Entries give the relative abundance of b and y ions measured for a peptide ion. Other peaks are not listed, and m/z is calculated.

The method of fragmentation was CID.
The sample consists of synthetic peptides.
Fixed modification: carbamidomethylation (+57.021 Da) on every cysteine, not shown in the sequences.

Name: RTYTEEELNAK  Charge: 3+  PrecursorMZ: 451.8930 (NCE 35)
147.113, 9 = y(1)
211.113, 3 = b(3)++
218.150, 9 = y(2)
223.142, 1 = y(4)++
258.156, 11 = b(2)
261.637, 7 = b(4)++
287.663, 5 = y(5)++
326.158, 18 = b(5)++
332.193, 22 = y(3)
352.185, 30 = y(6)++
390.680, 41 = b(6)++
421.219, 24 = b(3)
445.277, 100 = y(4)
455.201, 1 = b(7)++
467.230, 3 = y(8)++
511.743, 18 = b(8)++
522.267, 36 = b(4)
548.761, 3 = y(9)++
568.765, 11 = b(9)++
574.320, 52 = y(5)
599.285, 2 = y(10)++
604.283, 13 = b(10)++
651.310, 44 = b(5)
703.362, 56 = y(6)
780.352, 9 = b(6)
832.405, 3 = y(7)
909.395, 5 = b(7)
933.452, 1 = y(8)

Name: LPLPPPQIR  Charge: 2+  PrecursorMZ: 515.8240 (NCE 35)
175.119, 4 = y(1)
211.144, 20 = b(2)
257.161, 1 = y(4)++
288.203, 2 = y(2)
305.687, 9 = y(5)++
324.228, 24 = b(3)
354.214, 72 = y(6)++
410.756, 26 = y(7)++
416.262, 2 = y(3)
421.281, 4 = b(4)
459.282, 19 = y(8)++
513.314, 1 = y(4)
610.367, 23 = y(5)
707.420, 100 = y(6)
743.445, 1 = b(7)
820.504, 17 = y(7)
856.529, 1 = b(8)
917.557, 1 = y(8)

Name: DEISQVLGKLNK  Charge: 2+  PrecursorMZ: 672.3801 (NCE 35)
245.077, 15 = b(2)
261.156, 13 = y(2)
358.161, 10 = b(3)
374.240, 13 = y(3)
386.258, 2 = y(7)++
445.193, 7 = b(4)
450.287, 2 = y(8)++
485.764, 19 = b(9)++
493.803, 33 = y(9)++
502.335, 9 = y(4)
542.306, 19 = b(10)++
550.345, 28 = y(10)++
559.356, 53 = y(5)
573.251, 7 = b(5)
599.327, 7 = b(11)++
614.867, 100 = y(11)++
672.320, 1 = b(6)
672.440, 1 = y(6)
771.509, 28 = y(7)
785.404, 12 = b(7)
842.425, 5 = b(8)
899.567, 13 = y(8)
970.520, 23 = b(9)
986.599, 32 = y(9)
1083.604, 64 = b(10)
1099.683, 6 = y(10)
1197.647, 23 = b(11)
1228.726, 1 = y(11)

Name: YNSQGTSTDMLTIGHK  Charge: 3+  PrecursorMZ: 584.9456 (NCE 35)
171.100, 1 = y(3)++
278.114, 16 = b(2)
278.166, 16 = y(5)++
284.172, 4 = y(2)
334.708, 1 = y(6)++
341.193, 4 = y(3)
365.146, 4 = b(3)
400.228, 2 = y(7)++
454.277, 3 = y(4)
493.204, 4 = b(4)
508.266, 1 = y(9)++
550.226, 2 = b(5)
551.782, 3 = y(10)++
555.325, 5 = y(5)
602.306, 6 = y(11)++
630.816, 47 = y(12)++
651.273, 1 = b(6)
668.409, 2 = y(6)
694.846, 13 = y(13)++
738.305, 100 = b(7)
738.362, 100 = y(14)++
795.383, 15 = y(15)++
799.449, 2 = y(7)
803.862, 1 = b(15)++
839.353, 1 = b(8)
914.476, 1 = y(8)
954.380, 1 = b(9)
1015.524, 1 = y(9)
1085.420, 1 = b(10)
1102.556, 1 = y(10)
1203.604, 1 = y(11)
1260.625, 1 = y(12)

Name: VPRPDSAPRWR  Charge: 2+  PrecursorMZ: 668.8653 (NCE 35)
197.128, 1 = b(2)
283.158, 1 = b(5)++
343.198, 2 = y(5)++
353.230, 9 = b(3)
361.198, 5 = y(2)
362.193, 1 = b(7)++
386.714, 2 = y(6)++
444.228, 1 = y(7)++
450.282, 2 = b(4)
488.770, 12 = b(9)++
517.299, 1 = y(3)
565.309, 100 = b(5)
570.805, 11 = y(9)++
581.809, 47 = b(10)++
614.352, 5 = y(4)
619.331, 4 = y(10)++
652.341, 12 = b(6)
685.389, 2 = y(5)
723.378, 5 = b(7)
772.421, 68 = y(6)
820.431, 1 = b(8)
887.448, 1 = y(7)
976.532, 7 = b(9)
984.501, 11 = y(8)
1140.602, 1 = y(9)
1162.612, 5 = b(10)

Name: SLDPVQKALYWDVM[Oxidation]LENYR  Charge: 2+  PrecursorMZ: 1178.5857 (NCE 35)
338.182, 1 = y(2)
413.203, 1 = b(4)
452.225, 3 = y(3)
512.271, 1 = b(5)
558.308, 1 = b(10)++
581.268, 3 = y(4)
621.285, 1 = y(9)++
640.330, 4 = b(6)
651.348, 1 = b(11)++
694.352, 4 = y(5)
708.862, 1 = b(12)++
759.358, 1 = y(11)++
768.425, 2 = b(7)
794.877, 1 = y(12)++
831.913, 1 = b(14)++
839.462, 7 = b(8)
841.387, 6 = y(6)
858.924, 1 = y(13)++
888.455, 1 = b(15)++
922.954, 5 = y(14)++
940.456, 19 = y(7)
952.546, 12 = b(9)
1021.014, 100 = y(16)++
1055.483, 12 = y(8)
1078.528, 2 = y(17)++
1091.530, 1 = b(18)++
1115.609, 15 = b(10)
1241.562, 18 = y(9)
1301.689, 7 = b(11)
1404.625, 19 = y(10)
1416.716, 10 = b(12)
1515.784, 4 = b(13)
1517.709, 17 = y(11)
1588.746, 16 = y(12)
1662.820, 1 = b(14)
1716.841, 5 = y(13)
1775.904, 1 = b(15)
1844.900, 2 = y(14)
1904.946, 1 = b(16)

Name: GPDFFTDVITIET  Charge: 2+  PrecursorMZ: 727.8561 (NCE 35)
249.108, 20 = y(2)
270.108, 1 = b(3)
362.192, 4 = y(3)
417.177, 5 = b(4)
463.240, 43 = y(4)
564.245, 15 = b(5)
576.324, 28 = y(5)
665.293, 9 = b(6)
675.392, 9 = y(6)
780.320, 7 = b(7)
790.419, 3 = y(7)
879.388, 38 = b(8)
891.467, 12 = y(8)
992.472, 100 = b(9)
1038.535, 7 = y(9)
1093.520, 20 = b(10)
1185.604, 1 = y(10)
1206.604, 84 = b(11)
1335.647, 5 = b(12)

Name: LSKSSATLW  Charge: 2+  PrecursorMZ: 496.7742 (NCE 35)
201.123, 4 = b(2)
205.097, 46 = y(1)
252.145, 1 = b(5)++
318.181, 14 = y(2)
329.218, 3 = b(3)
338.187, 1 = b(7)++
394.729, 4 = b(8)++
396.716, 1 = y(7)++
416.250, 2 = b(4)
419.229, 3 = y(3)
440.232, 1 = y(8)++
490.266, 1 = y(4)
503.282, 2 = b(5)
574.320, 8 = b(6)
577.298, 1 = y(5)
664.330, 4 = y(6)
675.367, 15 = b(7)
788.451, 100 = b(8)
792.425, 14 = y(7)
879.457, 5 = y(8)

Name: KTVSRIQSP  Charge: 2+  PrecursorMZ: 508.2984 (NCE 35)
203.103, 16 = y(2)
230.150, 4 = b(2)
329.218, 4 = b(3)
331.161, 3 = y(3)
343.221, 2 = b(6)++
344.193, 1 = y(6)++
393.727, 3 = y(7)++
407.251, 8 = b(7)++
416.250, 3 = b(4)
444.245, 8 = y(4)
444.251, 8 = y(8)++
450.767, 69 = b(8)++
572.352, 8 = b(5)
600.346, 7 = y(5)
685.436, 11 = b(6)
687.378, 33 = y(6)
786.447, 58 = y(7)
813.494, 29 = b(7)
887.495, 100 = y(8)
900.526, 14 = b(8)

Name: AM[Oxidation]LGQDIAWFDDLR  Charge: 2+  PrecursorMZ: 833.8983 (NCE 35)
288.203, 14 = y(2)
332.164, 8 = b(3)
389.185, 5 = b(4)
403.230, 9 = y(3)
517.244, 20 = b(5)
518.257, 22 = y(4)
518.267, 22 = y(8)++
632.271, 14 = b(6)
665.325, 47 = y(5)
668.320, 11 = y(11)++
724.862, 24 = y(12)++
745.355, 27 = b(7)
798.380, 21 = y(13)++
816.392, 100 = b(8)
851.405, 57 = y(6)
922.442, 69 = y(7)
1002.471, 35 = b(9)
1035.526, 23 = y(8)
1149.540, 15 = b(10)
1150.553, 31 = y(9)
1264.567, 4 = b(11)
1278.611, 3 = y(10)
1335.633, 16 = y(11)
1379.594, 7 = b(12)
1448.717, 10 = y(12)
1492.678, 8 = b(13)
1595.752, 1 = y(13)